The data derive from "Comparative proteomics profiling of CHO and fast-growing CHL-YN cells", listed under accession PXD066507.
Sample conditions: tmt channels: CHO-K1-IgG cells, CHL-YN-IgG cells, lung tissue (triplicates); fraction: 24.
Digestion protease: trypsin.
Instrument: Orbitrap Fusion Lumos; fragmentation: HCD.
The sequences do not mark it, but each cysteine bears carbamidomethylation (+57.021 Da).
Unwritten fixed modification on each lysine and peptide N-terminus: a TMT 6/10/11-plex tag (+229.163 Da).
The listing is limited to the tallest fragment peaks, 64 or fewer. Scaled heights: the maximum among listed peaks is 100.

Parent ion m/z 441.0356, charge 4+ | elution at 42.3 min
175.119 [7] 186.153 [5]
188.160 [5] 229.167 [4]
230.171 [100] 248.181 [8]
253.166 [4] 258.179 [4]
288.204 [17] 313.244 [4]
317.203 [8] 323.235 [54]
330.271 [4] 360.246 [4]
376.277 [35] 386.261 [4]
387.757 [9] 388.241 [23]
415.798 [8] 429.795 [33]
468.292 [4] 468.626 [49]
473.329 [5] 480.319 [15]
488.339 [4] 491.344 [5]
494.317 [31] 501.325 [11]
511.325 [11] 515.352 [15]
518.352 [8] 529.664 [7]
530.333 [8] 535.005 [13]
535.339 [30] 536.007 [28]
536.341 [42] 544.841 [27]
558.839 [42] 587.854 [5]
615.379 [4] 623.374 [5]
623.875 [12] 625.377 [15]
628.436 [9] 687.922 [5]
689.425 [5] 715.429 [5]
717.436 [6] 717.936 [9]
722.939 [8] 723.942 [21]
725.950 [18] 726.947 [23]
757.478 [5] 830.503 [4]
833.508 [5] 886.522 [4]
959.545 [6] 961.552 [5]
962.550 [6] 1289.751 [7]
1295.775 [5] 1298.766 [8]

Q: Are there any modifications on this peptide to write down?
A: Modifications to report: none.

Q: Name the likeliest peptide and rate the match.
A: SALKEELRK, probability 99%

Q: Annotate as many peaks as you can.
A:
| m/z | ion |
|---|---|
| 230.171 | tag ion |
| 258.179 | y2-NH3 2+ |
| 317.203 | b1 |
| 323.235 | y3 2+ |
| 360.246 | a2 |
| 376.277 | y1 |
| 387.757 | y4 2+ |
| 388.241 | b2 |
| 429.795 | b4 2+ |
| 473.329 | a3 |
| 494.317 | b5 2+ |
| 501.325 | b3 |
| 515.352 | y2-NH3 |
| 558.839 | b6 2+ |
| 615.379 | b7 2+ |
| 628.436 | y3-NH3 |
| 757.478 | y4-NH3 |
| 886.522 | y5-NH3 |

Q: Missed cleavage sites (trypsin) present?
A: It contains 2, located after K4 and R8.

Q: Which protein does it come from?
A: Glutathione S-transferase omega (Gsto1, A0A9J7FQF3), residues 139 to 147.

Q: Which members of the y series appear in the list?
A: y1, y3 and y4.

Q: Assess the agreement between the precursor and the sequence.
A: The computed m/z is 441.0355; the error is therefore +0.2 ppm.